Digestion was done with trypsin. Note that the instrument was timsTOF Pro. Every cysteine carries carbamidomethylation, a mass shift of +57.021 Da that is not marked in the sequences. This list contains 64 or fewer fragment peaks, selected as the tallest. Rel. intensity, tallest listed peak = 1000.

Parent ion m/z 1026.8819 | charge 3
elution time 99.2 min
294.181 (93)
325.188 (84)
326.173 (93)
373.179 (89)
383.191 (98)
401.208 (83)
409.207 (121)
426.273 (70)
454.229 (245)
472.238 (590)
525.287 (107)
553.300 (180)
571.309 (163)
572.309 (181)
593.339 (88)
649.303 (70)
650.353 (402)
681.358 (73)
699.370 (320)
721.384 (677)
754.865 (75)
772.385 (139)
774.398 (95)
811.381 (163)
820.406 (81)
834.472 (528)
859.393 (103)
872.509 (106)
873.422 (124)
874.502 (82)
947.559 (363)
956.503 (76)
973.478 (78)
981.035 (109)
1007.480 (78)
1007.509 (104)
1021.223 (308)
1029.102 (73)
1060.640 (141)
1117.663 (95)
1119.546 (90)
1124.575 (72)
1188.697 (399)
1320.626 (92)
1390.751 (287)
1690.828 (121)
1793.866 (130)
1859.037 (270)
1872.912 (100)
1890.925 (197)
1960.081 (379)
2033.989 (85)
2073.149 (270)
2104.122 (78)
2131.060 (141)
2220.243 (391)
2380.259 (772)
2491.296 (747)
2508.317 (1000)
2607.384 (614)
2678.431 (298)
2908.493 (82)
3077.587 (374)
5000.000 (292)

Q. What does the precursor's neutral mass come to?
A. From (m/z − 1.00728) × 3 we get 3077.624 Da.

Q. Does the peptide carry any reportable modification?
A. Negative.

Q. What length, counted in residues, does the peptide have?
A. 29 residues.

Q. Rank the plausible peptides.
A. VAETAVQCFITDDKVNVAGIILAGLADFK (0.99)

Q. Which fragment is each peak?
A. 294.181 is y2, 409.207 is y3, 593.339 is y5, 650.353 is y6, 721.384 is y7, 834.472 is y8, 947.559 is y9, 1060.640 is y10, 1117.663 is y11, 1188.697 is y12, 872.509 is y17++, 1859.037 is y18, 1960.081 is y19, 2073.149 is y20, 2220.243 is y21, 2380.259 is y22, 2508.317 is y23, 2607.384 is y24, 2678.431 is y25, 2908.493 is y27, 401.208 is b4, 472.238 is b5, 571.309 is b6, 699.370 is b7, 859.393 is b8, 1119.546 is b10, 1890.925 is b17, 2491.296 is y23-NH3, 383.191 is b4-H2O, 454.229 is b5-H2O, 553.300 is b6-H2O, 681.358 is b7-H2O, 1872.912 is b17-H2O

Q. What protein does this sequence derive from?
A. Eukaryotic peptide chain release factor subunit 1 (EDS130_LOCUS3269, A0A813QQ28, Adineta ricciae), residues 230 to 258; the same sequence is also encoded elsewhere (other genes: 2).

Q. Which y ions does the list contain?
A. y2, y3, y5, y6, y7, y8, y9, y10, y11, y12, y17, y18, y19, y20, y21, y22, y23, y24, y25 and y27.